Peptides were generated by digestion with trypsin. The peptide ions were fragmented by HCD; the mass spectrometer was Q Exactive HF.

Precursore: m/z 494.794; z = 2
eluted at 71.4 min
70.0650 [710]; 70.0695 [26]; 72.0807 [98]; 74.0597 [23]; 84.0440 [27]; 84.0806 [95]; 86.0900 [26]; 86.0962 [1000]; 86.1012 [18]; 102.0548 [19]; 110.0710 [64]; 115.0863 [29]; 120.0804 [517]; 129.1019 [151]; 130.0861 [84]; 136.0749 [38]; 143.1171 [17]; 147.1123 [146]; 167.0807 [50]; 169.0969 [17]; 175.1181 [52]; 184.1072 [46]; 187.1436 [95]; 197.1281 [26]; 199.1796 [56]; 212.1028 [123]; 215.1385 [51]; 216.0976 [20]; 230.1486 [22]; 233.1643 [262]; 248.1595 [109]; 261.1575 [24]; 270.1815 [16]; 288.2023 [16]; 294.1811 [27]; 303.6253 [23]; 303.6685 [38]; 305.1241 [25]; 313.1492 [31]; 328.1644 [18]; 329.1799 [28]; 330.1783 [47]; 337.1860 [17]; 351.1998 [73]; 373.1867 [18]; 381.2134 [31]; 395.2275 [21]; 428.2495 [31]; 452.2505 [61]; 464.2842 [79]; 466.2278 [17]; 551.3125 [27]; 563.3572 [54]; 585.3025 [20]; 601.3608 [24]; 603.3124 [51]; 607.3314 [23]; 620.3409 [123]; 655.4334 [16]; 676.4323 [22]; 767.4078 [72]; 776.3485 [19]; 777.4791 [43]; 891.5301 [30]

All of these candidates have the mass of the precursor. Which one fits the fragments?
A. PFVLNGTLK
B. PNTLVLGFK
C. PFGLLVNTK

B

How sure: 0.99
Assignments: 70.0650 [immonium P], 72.0807 [immonium V], 74.0597 [immonium T], 84.0806 [immonium K-NH3], 86.0962 [immonium L/I], 120.0804 [immonium F], 129.1019 [y1-H2O], 130.0861 [y1-NH3], 147.1123 [y1], 184.1072 [a2], 187.1436 [internal-TL-CO], 197.1281 [internal-TL-H2O], 212.1028 [b2], 215.1385 [internal-TL], 216.0976 [internal-NT], 270.1815 [internal-VLG], 294.1811 [y2], 313.1492 [b3], 329.1799 [internal-NTL], 351.1998 [y3], 428.2495 [internal-NTLV], 464.2842 [y4], 563.3572 [y5], 676.4323 [y6], 777.4791 [y7], 891.5301 [y8]